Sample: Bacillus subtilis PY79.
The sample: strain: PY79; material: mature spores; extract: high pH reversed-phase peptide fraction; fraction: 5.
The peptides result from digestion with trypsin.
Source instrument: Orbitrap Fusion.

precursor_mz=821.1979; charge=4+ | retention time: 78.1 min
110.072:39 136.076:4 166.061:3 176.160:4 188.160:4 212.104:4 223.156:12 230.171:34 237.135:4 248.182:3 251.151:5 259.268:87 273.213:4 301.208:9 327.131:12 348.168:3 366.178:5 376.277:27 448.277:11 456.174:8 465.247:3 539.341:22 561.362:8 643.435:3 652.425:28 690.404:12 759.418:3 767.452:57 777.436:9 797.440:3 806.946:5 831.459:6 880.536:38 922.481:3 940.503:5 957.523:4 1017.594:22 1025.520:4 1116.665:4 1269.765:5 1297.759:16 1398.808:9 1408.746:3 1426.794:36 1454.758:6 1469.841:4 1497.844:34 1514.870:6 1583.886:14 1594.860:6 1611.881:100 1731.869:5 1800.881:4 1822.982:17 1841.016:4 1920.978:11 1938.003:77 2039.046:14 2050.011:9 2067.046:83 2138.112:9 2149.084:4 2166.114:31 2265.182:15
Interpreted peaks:
| m/z | ion |
|---|---|
| 376.277 | y1 +K[TMT6plex] |
| 539.341 | y2 +Y |
| 652.425 | y3 +L |
| 767.452 | y4 +D |
| 880.536 | y5 +I |
| 1017.594 | y6 +H |
| 1116.665 | y7 +V |
| 301.208 | b1 +[TMT6plex]-A |
| 448.277 | b2 +F |
| 561.362 | b3 +I |
| 690.404 | b4 +E |
| 777.436 | b5 +S |
| 940.503 | b6 +Y |
| 1297.759 | b7 +K[TMT6plex] |
| 1426.794 | b8 +E |
| 1497.844 | b9 +A |
| 1611.881 | b10 +N |
| 1822.982 | b12 +PN |
| 1938.003 | b13 +D |
| 2067.046 | b14 +E |
| 2166.114 | b15 +V |
| 2265.182 | b16 +V |
| 1408.746 | y20-H2O 2+ |
| 922.481 | b6-H2O |
| 1594.860 | b10-NH3 |
| 797.440 | b10-H2O 2+ |
| 1920.978 | b13-NH3 |
| 2050.011 | b14-NH3 |
| 1025.520 | b14-NH3 2+ |
| 2149.084 | b15-NH3 |
| 273.213 | a1 |
| 1269.765 | a7 |
| 1398.808 | a8 |
| 1469.841 | a9 |
| 1583.886 | a10 |
| 2039.046 | a14 |
| 2138.112 | a15 |
| 212.104 | NP internal |
| 223.156 | HI-CO internal |
| 237.135 | VH internal |
| 251.151 | HI internal |
| 327.131 | PND internal |
| 366.178 | HID internal |
| 456.174 | PNDE internal |
| 465.247 | EVVH internal |
| 110.072 | immonium H |
| 136.076 | immonium Y |
| 230.171 | cleaved tag |
Match: [TMT6plex]-AFIESYK[TMT6plex]EANPNDEVVHIDLYK[TMT6plex]
Probability correct: 0.99
Chemical formula: C142[13C]12H236N31[15N]3O44 | Mass error: +1.1 ppm | Share of listed intensity explained: 86% | Bond coverage: 20 of 21 | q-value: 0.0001 | Taxon: Bacillus subtilis | Observed mass: 3280.762 Da | Order taken from the database: P11-N12